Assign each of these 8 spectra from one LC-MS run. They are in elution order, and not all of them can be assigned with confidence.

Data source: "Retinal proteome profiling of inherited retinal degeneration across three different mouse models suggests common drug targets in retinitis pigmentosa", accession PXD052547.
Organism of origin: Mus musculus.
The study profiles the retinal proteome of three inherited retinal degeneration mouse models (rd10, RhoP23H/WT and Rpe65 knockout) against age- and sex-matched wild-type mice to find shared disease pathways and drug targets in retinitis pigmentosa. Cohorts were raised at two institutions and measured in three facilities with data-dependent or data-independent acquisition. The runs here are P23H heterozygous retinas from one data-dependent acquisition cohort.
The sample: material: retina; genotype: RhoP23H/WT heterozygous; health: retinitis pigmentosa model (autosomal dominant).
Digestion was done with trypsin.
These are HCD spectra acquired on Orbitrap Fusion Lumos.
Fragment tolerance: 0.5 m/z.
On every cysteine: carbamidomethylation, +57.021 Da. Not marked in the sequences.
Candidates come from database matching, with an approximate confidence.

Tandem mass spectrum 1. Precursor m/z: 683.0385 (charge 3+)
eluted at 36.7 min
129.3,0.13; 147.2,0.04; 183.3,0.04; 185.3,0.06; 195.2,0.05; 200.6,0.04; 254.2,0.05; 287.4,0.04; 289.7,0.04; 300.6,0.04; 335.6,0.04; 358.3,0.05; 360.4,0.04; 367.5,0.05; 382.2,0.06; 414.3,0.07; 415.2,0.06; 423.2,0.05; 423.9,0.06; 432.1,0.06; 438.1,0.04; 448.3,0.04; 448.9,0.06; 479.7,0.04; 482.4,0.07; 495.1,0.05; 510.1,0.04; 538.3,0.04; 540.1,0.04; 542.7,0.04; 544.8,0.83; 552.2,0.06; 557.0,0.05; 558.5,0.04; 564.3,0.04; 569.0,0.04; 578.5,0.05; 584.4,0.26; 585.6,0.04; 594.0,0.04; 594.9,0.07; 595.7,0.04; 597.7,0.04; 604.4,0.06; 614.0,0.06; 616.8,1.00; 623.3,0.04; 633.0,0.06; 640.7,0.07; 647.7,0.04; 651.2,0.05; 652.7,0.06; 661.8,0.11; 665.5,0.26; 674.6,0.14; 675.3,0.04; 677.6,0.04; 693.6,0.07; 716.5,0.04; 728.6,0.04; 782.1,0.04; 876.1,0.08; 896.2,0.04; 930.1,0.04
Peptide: FLFRLWEYLNAYAGRK
How sure: long shot
Other candidates: AGAPPPSGSAVSTAPQQKPIGK selected as M+1 - long shot
Fragment matches (top candidate): y1 = 147.2, y3 = 360.4, b4 = 564.3, y6 = 665.5

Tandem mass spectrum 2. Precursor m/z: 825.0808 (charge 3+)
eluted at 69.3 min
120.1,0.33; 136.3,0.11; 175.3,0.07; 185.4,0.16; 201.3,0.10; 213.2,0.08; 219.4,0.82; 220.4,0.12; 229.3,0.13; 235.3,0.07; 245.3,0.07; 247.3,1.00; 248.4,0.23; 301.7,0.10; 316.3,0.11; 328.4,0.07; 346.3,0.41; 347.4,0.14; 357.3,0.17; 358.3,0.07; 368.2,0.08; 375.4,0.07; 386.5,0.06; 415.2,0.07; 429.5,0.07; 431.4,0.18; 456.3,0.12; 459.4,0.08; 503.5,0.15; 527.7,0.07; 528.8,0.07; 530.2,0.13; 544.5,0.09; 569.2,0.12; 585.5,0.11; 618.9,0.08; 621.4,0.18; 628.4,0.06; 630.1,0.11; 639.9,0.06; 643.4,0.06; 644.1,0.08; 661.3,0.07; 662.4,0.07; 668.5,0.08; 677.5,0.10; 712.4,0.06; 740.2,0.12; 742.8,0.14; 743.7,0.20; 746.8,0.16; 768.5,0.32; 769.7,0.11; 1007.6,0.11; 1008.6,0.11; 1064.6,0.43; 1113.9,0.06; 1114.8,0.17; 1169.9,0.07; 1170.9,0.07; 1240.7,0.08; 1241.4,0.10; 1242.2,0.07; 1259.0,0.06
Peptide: VFVLDEADVMIATQGHQDQSIR selected as M+1
How sure: very likely
Mods: none
Fragment matches: imm(F) = 120.1, y1 = 175.3, a2 = 219.4, b2-H2O = 229.3, b2 = 247.3, b3-H2O = 328.4, b3 = 346.3, y3 = 375.4, a4 = 431.4, b4 = 459.4, y4 = 503.5, y10^2 = 585.5, y12-H2O^2 = 668.5, y12^2 = 677.5, y13^2 or y20^3 = 742.8, y6 = 746.8, y18^2 = 1007.6, y20^2 = 1113.9, y10 = 1169.9, y11 = 1240.7

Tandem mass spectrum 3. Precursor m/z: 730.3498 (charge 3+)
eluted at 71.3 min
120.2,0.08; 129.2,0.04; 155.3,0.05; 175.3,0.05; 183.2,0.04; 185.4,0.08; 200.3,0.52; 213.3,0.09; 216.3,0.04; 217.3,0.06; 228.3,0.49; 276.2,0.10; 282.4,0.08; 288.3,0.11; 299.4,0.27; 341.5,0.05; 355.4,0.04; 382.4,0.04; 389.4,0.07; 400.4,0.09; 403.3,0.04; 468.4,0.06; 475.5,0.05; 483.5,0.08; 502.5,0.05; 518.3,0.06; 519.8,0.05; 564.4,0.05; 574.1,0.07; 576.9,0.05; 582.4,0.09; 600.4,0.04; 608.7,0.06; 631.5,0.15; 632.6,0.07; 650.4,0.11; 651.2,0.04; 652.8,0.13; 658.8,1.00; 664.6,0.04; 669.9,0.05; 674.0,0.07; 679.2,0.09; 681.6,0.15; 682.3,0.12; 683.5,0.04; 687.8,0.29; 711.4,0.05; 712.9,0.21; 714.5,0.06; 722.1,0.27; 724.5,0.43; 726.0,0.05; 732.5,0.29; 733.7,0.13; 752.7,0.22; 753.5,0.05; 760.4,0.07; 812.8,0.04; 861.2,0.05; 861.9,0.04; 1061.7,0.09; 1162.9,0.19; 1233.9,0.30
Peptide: AGSPDQEGFFNLLTHVQGDR selected as M+1
How sure: long shot
Other candidates: AGSPDQ(+0.98)EGFFNLLTHVQGDR - long shot; AGSPDQEGFFN(+0.98)LLTHVQGDR - long shot
Fragment matches (top candidate): imm(F) = 120.2, b2 = 129.2, y1 = 175.3, y9^2 = 519.8, y5 = 574.1, y10^2 = 576.9, y11^2 = 650.4, y17^3 = 658.8, y18-H2O^3 = 681.6, y6 = 711.4, y13^2 = 752.7

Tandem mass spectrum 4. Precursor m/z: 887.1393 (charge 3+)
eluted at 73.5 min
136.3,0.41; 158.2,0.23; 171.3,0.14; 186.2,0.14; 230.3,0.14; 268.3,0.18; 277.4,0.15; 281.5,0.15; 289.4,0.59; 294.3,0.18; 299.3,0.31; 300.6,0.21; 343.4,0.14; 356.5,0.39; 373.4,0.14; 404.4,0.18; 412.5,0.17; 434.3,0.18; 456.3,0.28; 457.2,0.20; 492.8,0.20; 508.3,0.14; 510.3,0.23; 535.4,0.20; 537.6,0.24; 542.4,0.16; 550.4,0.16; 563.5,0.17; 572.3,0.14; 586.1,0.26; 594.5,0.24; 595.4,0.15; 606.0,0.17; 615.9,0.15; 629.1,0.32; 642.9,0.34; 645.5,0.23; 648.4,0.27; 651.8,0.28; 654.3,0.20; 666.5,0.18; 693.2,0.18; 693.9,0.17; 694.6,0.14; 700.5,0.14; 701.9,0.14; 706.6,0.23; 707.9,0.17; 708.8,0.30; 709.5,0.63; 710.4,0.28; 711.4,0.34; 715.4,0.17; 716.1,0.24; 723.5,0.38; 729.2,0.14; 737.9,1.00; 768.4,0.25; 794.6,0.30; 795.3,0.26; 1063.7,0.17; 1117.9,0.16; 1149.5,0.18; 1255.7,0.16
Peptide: none found

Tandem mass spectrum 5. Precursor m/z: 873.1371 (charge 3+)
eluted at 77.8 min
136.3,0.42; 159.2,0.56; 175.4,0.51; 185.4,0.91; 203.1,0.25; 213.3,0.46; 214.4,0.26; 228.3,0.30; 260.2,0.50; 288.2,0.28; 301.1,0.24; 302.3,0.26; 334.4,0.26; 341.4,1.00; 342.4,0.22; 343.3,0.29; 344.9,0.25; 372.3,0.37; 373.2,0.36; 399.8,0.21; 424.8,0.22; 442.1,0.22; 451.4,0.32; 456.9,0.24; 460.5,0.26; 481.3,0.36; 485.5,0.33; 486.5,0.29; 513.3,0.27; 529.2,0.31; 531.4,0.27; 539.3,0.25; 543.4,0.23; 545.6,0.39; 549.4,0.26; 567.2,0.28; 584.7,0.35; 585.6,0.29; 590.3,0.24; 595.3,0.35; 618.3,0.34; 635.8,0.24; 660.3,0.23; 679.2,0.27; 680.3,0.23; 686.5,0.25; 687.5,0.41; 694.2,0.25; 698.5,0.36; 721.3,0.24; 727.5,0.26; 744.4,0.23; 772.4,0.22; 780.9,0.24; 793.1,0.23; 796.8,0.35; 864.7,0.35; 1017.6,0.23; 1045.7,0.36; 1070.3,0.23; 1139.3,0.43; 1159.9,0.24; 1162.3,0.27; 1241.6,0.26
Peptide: LVQWGPGLVALQEAEIPEHFGAVR selected as M+1
How sure: likely
Other candidates: LVQWGPGLVALQ(+0.98)EAEIPEHFGAVR - long shot
Deamidation and a 13C precursor both add about 1 Da.
Fragment matches (top candidate): imm(W) = 159.2, y1 = 175.4, a2 = 185.4, b2 = 213.3, b3 = 341.4, y8^2 = 456.9, y5-H2O = 531.4, y5 = 549.4, b5 = 584.7, y6 = 686.5, b13-H2O^2 = 687.5, b15^2 = 796.8, y20^2 = 1045.7

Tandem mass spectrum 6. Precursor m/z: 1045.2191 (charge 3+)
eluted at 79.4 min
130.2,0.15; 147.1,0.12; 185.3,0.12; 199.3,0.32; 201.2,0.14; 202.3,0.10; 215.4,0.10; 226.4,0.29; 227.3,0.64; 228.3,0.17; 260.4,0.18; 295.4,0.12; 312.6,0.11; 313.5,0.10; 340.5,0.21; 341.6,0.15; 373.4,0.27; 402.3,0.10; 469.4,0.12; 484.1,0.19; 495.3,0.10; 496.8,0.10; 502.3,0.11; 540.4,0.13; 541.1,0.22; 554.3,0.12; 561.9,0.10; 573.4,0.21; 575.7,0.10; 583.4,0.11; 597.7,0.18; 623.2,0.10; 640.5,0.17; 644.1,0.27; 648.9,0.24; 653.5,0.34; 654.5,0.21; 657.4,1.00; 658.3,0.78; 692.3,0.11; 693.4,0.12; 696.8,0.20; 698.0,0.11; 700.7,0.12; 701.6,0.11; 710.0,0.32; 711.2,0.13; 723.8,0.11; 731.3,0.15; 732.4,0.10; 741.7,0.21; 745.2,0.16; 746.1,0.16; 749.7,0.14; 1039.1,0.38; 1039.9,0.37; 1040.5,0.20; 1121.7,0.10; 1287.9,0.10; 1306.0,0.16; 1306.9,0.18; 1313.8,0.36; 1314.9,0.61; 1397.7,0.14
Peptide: LLIPERDPLEEIAENSPQTAANSAAELLK selected as M+1
How sure: likely
Other candidates: LLIPERDPLEEIAEN(+0.98)SPQTAANSAAELLK - long shot
Fragment matches (top candidate): y1-NH3 = 130.2, y1 = 147.1, a2 = 199.3, b2 = 227.3, y2 = 260.4, b3 = 340.5, y3 = 373.4, y4 = 502.3, y5 = 573.4, b11^2 = 653.5, y13^2 = 657.4, b12^2 = 710.0, y7 = 731.3, precursor-H2O^3 = 1039.1, b11 = 1306.0, y13 = 1313.8, y26^2 = 1397.7

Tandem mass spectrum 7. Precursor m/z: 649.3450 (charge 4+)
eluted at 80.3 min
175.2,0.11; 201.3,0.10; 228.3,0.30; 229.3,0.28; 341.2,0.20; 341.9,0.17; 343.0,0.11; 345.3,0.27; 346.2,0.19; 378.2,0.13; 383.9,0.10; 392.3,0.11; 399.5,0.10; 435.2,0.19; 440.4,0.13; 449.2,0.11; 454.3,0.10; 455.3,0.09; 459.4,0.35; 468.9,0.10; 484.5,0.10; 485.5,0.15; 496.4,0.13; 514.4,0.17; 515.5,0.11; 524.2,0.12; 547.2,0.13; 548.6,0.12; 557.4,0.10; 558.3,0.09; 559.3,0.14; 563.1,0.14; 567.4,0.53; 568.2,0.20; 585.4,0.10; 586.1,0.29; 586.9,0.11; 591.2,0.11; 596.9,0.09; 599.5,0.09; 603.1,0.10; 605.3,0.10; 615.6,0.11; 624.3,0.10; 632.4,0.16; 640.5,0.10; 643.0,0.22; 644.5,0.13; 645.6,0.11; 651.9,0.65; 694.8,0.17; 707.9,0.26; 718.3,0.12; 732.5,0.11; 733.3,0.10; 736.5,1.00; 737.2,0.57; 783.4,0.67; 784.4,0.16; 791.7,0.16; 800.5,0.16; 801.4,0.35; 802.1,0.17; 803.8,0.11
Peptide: LLLFQPALM(+15.99)VFWASQVRQNCR selected as M+1
How sure: long shot
Fragment matches: y1 = 175.2, y3 = 449.2, b7 = 783.4, b7 isotope = 784.4

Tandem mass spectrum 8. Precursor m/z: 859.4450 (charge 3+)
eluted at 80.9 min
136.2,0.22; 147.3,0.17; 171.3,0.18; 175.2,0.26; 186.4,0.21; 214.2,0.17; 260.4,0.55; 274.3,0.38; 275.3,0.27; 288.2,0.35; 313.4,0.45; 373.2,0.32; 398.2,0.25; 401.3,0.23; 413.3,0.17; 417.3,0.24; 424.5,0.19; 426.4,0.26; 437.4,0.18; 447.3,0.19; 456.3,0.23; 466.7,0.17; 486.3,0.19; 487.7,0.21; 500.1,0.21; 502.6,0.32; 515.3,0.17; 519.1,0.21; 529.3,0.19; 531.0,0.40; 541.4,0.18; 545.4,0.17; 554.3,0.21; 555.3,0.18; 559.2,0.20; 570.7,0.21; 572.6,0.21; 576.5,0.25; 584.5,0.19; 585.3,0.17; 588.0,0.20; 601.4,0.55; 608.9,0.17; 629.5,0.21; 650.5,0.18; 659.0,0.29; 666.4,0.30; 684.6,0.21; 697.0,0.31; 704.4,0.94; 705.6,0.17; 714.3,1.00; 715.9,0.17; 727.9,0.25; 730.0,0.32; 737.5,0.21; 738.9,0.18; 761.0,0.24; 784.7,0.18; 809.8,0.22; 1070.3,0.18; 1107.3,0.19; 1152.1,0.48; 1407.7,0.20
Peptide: IGAAIQEELGYNCQTGGVIAEILR selected as M+1
How sure: very likely
Mods: only the fixed ones
Fragment matches: imm(Y) = 136.2, b2 = 171.3, y1 = 175.2, a3 = 214.2, y2 = 288.2, b4 = 313.4, y3 = 401.3, b5 = 426.4, b6 = 554.3, y5 = 601.4, y12^2 = 659.0, b7-NH3 = 666.4, y6 = 714.3, y13^2 = 715.9